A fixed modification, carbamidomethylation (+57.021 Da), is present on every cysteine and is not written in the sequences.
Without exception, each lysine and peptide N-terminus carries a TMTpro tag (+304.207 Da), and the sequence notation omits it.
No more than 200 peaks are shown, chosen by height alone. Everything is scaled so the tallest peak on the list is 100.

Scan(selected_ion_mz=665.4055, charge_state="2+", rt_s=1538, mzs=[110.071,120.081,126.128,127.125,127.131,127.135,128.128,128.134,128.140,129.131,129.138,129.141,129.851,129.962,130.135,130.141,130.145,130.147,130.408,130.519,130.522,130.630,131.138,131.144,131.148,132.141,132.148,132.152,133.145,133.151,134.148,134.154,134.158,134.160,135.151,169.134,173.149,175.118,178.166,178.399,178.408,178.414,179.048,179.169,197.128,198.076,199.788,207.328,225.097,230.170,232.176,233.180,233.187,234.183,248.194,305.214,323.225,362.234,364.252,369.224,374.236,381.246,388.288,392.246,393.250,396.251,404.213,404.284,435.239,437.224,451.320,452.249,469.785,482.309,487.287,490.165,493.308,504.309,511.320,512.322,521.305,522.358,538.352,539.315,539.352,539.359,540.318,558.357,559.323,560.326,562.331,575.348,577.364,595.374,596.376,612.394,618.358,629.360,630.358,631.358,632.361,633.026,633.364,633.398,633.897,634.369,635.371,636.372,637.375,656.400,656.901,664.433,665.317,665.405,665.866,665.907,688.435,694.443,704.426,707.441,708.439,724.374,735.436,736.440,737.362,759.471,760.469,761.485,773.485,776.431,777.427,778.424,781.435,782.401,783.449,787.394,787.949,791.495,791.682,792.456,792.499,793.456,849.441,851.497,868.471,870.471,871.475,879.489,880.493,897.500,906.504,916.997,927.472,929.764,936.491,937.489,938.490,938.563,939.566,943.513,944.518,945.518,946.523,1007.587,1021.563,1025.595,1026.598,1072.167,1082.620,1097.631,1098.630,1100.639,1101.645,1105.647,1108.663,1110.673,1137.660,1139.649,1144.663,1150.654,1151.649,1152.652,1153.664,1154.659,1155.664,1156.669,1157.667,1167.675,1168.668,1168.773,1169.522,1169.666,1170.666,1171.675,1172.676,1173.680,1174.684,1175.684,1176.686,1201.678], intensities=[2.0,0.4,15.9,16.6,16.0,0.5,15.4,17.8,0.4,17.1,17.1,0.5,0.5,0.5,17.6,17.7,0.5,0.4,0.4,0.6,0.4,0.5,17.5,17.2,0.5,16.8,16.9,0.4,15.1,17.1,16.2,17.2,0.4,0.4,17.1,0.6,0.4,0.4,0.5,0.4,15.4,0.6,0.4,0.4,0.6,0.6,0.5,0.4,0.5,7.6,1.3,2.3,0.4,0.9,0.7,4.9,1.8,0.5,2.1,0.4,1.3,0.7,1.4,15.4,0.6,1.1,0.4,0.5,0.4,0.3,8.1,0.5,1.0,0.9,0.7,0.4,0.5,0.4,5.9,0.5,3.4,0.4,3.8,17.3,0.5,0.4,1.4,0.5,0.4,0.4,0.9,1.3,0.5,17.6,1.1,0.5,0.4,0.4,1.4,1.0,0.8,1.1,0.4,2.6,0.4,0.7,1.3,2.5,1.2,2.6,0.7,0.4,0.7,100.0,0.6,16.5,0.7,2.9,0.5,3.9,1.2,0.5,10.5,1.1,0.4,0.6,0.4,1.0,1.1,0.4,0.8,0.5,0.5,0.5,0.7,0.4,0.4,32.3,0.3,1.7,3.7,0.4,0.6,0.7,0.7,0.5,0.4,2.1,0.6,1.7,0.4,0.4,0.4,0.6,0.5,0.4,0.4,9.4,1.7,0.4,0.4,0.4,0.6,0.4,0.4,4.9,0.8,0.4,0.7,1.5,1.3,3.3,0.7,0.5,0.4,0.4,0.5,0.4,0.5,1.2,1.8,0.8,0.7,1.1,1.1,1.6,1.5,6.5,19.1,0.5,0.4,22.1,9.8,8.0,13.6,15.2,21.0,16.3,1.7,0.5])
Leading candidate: SFPVGSK (firm, 99%)
Elemental formula: C49[13C]14H102N10[15N]4O16
Calculated mass: 1328.7949 Da
Precursor error: +1.1 ppm
Bonds covered: 6 of 6
Protein match: Protein LYRIC (MTDH, Q86UE4)
Location: 239-245
Termini: one end was not made by the enzyme
Ion assignments:
imm. F	120.081
reporter ion	126.128
reporter ion	127.125
reporter ion	127.131
reporter ion	127.135
reporter ion	128.128
reporter ion	128.134
reporter ion	128.140
reporter ion	129.131
reporter ion	129.138
reporter ion	129.141
reporter ion	130.135
reporter ion	130.141
reporter ion	130.145
reporter ion	130.147
reporter ion	131.138
reporter ion	131.144
reporter ion	131.148
reporter ion	132.141
reporter ion	132.148
reporter ion	132.152
reporter ion	133.145
reporter ion	133.151
reporter ion	134.148
reporter ion	134.154
reporter ion	134.158
reporter ion	134.160
reporter ion	135.151
int PV-CO	169.134
int PV	197.128
whole tag	305.214
a1	364.252
b1	392.246
b1 isotope	393.250
y5 2+	396.251
y1	451.320
y6 2+	469.785
a2	511.320
a2 isotope	512.322
b2-H2O	521.305
y2	538.352
b2	539.315
y2 isotope	539.352
y2 isotope	539.359
b2 isotope	540.318
y3-H2O	577.364
y3	595.374
y3 isotope	596.376
b3-H2O	618.358
b3	636.372
b3 isotope	637.375
prec-H2O 2+	656.400
prec-H2O 2+ isotope	656.901
prec 2+	665.405
prec 2+ isotope	665.907
y4	694.443
a4	707.441
a4 isotope	708.439
b4	735.436
b4 isotope	736.440
y5-H2O	773.485
y5	791.495
b5	792.456
y5 isotope	792.499
b5 isotope	793.456
a6	851.497
b6	879.489
b6 isotope	880.493
y6	938.563
y6 isotope	939.566

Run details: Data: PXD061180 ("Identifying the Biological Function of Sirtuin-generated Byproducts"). Sample origin: Homo sapiens. The sample: strain: HCT116; material: cell lysate; extract: soluble fraction after 48-58 °C heat gradient; multiplexed treatments: water control, O-acetyl-ADP-ribose, ADP-ribose, nicotinamide, NAD, AMP (1 mM each). Proteolysis: trypsin. Data were collected with HCD fragmentation on Orbitrap Fusion Lumos.